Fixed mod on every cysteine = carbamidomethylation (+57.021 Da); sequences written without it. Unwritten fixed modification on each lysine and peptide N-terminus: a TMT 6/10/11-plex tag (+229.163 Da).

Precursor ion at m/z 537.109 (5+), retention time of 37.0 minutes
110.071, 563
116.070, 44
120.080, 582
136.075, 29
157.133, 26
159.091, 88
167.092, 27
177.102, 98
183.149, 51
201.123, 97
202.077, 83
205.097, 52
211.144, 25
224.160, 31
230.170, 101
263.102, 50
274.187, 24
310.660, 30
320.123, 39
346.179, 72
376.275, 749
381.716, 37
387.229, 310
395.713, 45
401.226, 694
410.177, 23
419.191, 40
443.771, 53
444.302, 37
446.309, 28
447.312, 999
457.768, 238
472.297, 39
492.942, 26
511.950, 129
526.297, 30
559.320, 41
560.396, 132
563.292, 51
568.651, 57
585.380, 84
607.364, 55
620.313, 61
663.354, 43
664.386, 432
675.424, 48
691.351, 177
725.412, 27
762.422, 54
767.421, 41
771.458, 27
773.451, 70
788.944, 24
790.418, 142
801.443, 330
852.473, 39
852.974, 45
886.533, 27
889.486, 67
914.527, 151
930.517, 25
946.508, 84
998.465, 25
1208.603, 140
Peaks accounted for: 376.275 y1 +K | 447.312 y2 +A | 224.160 y2++ | 560.396 y3 +L | 675.424 y4 +D | 444.302 b2 +TL | 607.364 b3 +Y | 664.386 b4 +G | 801.443 b5 +H | 401.226 b5++ | 914.527 b6 +I | 457.768 b6++ | 492.942 b12+++ | 767.421 b13++ +G | 511.950 b13+++ | 852.473 b15++ +AV | 568.651 b15+++ | 930.517 b17++ +VG | 773.451 a5 | 886.533 a6 | 177.102 internal-GF-CO | 183.149 internal-IP-CO | 205.097 internal-GF | 211.144 internal-IP | 263.102 internal-FD | 320.123 internal-GFD | 419.191 internal-VGFD | 563.292 internal-PLASGH | 110.071 immonium H | 120.080 immonium F | 136.075 immonium Y | 230.170 intact tag | 852.974 b15++ isotope
Proposed sequence: TLYGHIPLASGHGAVVGFDLAK - near certain, 99%
Chemical formula: C119[13C]8H199N29[15N]2O32 | Calculated mass: 2680.5107 Da | Explained intensity: 75% | Backbone bonds with an ion: 13 of 21 | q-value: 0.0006 | Order taken from the database: T1-L2, P7-H12, A14-V15, V16-G17

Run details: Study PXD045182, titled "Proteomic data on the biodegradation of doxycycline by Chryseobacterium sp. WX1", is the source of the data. The sample originates from Chryseobacterium sp. P567. The sample was digested using trypsin. Peptides were fragmented with HCD and the spectra were recorded on Orbitrap Exploris 480.